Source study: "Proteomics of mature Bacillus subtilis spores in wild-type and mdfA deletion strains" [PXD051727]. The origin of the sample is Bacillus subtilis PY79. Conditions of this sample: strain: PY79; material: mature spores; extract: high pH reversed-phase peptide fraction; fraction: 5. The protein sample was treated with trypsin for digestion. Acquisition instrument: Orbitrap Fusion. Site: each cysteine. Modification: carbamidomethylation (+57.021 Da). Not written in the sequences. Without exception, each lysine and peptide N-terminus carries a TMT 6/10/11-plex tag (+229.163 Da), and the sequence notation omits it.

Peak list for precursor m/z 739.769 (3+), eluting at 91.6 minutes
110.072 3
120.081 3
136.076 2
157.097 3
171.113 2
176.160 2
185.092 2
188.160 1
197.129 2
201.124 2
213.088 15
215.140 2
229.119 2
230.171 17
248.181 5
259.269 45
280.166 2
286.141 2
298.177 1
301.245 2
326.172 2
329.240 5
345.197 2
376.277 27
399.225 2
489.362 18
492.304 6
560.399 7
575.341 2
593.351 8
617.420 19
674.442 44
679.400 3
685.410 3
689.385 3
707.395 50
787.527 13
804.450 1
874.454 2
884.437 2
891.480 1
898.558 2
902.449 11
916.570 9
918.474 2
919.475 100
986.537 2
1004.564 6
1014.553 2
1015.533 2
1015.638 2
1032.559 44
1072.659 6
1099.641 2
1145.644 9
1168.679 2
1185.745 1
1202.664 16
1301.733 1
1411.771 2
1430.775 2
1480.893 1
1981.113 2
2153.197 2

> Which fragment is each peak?
919.475 → b(6)
707.395 → b(4)
674.442 → y(5)
1032.559 → b(7)
376.277 → y(1)
617.420 → y(4)
489.362 → y(2)
230.171 → whole tag
1202.664 → b(9)
213.088 → internal PD
787.527 → y(6)
902.449 → b(6)-NH3
916.570 → y(7)
1145.644 → b(8)
593.351 → b(3)
560.399 → y(3)
492.304 → b(2)
1072.659 → y(9)
1004.564 → a(7)
329.240 → b(1)
689.385 → b(4)-H2O
679.400 → a(4)
157.097 → internal GV
136.076 → immonium Y
326.172 → internal PDI
898.558 → y(7)-H2O
286.141 → internal GVE
575.341 → b(3)-H2O
229.119 → internal DI
185.092 → internal PD-CO
1015.533 → b(7)-NH3
301.245 → a(1)
1430.775 → b(11)
1015.638 → y(8)
399.225 → internal DIIG
171.113 → internal IG
201.124 → internal DI-CO
1014.553 → b(7)-H2O
1185.745 → y(10)
804.450 → b(5)
1301.733 → b(10)
891.480 → a(6)

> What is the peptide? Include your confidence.
VYTNPDIIGVEIGGALK
Confidence: very high
Lower-ranked matches: n/a